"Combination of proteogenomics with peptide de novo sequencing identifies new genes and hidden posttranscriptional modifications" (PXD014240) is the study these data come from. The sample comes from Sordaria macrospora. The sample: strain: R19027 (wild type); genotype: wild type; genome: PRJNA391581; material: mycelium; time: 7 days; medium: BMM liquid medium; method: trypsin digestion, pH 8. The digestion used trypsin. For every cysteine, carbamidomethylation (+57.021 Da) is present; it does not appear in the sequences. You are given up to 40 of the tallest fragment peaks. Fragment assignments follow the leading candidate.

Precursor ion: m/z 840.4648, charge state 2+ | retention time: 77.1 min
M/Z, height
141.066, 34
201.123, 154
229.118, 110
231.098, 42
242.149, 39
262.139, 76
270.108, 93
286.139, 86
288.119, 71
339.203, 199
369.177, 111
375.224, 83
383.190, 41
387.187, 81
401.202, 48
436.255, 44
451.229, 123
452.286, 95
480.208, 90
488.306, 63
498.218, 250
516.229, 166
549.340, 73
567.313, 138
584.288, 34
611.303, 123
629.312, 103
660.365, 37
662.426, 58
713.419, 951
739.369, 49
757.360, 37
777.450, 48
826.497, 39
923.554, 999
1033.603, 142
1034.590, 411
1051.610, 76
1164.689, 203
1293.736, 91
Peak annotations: 262.139 [y2 +DK]; 375.224 [y3 +I]; 488.306 [y4 +I]; 713.419 [y6 +PQ]; 826.497 [y7 +I]; 923.554 [y8 +P]; 1051.610 [y9 +Q]; 1164.689 [y10 +I]; 1293.736 [y11 +E]; 229.118 [b2 +DL]; 286.139 [b3 +G]; 387.187 [b4 +T]; 516.229 [b5 +E]; 629.312 [b6 +I]; 1033.603 [y9-18]; 1034.590 [y9-17]; 369.177 [b4-18]; 498.218 [b5-18]; 611.303 [b6-18]; 201.123 [a2]; 231.098 [int(TE)]; 242.149 [int(IQ)]; 270.108 [int(GTE-18)]; 288.119 [int(GTE)]; 339.203 [int(IQP)]; 401.202 [int(LGTE)]; 436.255 [int(QPIP)]; 452.286 [int(IQPI)]; 549.340 [int(PIPQI)]; 567.313 [int(PQIID)]; 662.426 [int(PIPQII)]
Proposed peptides:
1. DLGTEIQPIPQIIDK (confident, 99%)
PTMs: none
Theoretical neutral mass: 1678.9142 Da
Explained intensity: 91%
Bonds covered: 11 of 14
Organism: Sordaria macrospora
Order not shown by the fragments: D1-L2, P10-Q11, D14-K15